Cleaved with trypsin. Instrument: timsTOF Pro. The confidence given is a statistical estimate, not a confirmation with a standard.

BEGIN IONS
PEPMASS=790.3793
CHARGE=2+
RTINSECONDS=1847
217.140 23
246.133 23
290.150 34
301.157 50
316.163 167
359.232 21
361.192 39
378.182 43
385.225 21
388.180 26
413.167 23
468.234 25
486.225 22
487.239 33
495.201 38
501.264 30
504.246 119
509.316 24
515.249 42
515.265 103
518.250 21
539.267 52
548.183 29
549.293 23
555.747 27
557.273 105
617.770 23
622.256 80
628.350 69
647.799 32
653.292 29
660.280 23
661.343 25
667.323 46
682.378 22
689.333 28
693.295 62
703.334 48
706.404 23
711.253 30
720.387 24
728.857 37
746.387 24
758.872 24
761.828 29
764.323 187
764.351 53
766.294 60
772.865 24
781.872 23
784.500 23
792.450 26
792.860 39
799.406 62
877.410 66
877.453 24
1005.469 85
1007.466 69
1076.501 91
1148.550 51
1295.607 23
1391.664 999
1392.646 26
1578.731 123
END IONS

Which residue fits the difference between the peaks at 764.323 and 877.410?
Between the peaks lies a gap of 113.087, matching leucine or isoleucine (L/I), for which the residue mass is 113.084.

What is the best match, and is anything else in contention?
STPFAAQIAAEDC(cam)AK, 0.99

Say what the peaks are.
internal FAA = 290.150, y3 = 378.182, b5 = 504.246, internal PFAAQ = 515.265, b6-H2O = 557.273, y5 = 622.256, internal PFAAQI = 628.350, y12++ = 647.799, y6 = 693.295, b7 = 703.334, y7 = 764.323, prec-NH3++ = 781.872, b8-NH3 = 799.406, y8 = 877.410, y9 = 1005.469, y10 = 1076.501, y13 = 1391.664

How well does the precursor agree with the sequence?
Since the calculated m/z is 790.3747, the error works out to +5.8 ppm.

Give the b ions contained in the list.
b5 and b7.

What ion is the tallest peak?
The identity of the m/z 1391.664 peak is y13: the last 13 residues (PFAAQIAAEDCAK), charge 1+.

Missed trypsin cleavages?
Zero.